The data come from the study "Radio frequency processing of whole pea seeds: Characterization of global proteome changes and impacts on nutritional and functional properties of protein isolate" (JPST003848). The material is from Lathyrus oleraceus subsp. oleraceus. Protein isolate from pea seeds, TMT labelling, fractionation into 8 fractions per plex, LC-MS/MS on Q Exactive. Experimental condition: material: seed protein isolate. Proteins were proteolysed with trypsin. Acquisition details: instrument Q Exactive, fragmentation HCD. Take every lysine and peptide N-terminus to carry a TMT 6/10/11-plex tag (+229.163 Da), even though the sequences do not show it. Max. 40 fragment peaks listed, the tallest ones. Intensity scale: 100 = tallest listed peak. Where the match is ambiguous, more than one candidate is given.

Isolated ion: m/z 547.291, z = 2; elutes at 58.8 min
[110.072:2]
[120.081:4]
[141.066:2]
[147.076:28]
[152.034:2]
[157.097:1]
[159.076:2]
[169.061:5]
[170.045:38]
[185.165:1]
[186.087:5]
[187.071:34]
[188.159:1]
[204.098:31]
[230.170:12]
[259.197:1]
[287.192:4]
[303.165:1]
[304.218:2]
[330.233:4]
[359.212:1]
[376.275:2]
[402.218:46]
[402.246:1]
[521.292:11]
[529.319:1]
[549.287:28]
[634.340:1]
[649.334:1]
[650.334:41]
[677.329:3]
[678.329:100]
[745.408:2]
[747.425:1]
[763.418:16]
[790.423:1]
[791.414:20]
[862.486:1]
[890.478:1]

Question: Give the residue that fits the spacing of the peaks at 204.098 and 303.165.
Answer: It works out to 99.067, which fits valine (V) (residue mass 99.068).

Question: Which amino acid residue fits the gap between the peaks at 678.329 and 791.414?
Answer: The observed gap, 113.085, agrees with the residue mass of leucine or isoleucine (L/I), 113.084.

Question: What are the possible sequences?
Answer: GDFELVGQ
Estimated confidence: high

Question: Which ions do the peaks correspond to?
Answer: immonium F 120.081; y1 147.076; int VG 157.097; y2-18 186.087; y2-17 187.071; y2 204.098; intact tag 230.170; a1 259.197; b1 287.192; y3 303.165; b2 402.218; a3 521.292; b3 549.287; a4 650.334; b4 678.329; a5 763.418; b5 791.414; a6 862.486; b6 890.478

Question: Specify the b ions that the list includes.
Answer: b1, b2, b3, b4, b5 and b6.

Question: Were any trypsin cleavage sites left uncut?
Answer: Zero missed sites.

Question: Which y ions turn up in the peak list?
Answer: y1, y2 and y3.

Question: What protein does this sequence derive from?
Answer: Vicilin, 14 kDa component (P02856, Pisum sativum), residues 108 to 115 (other genes whose proteins hold it: 16).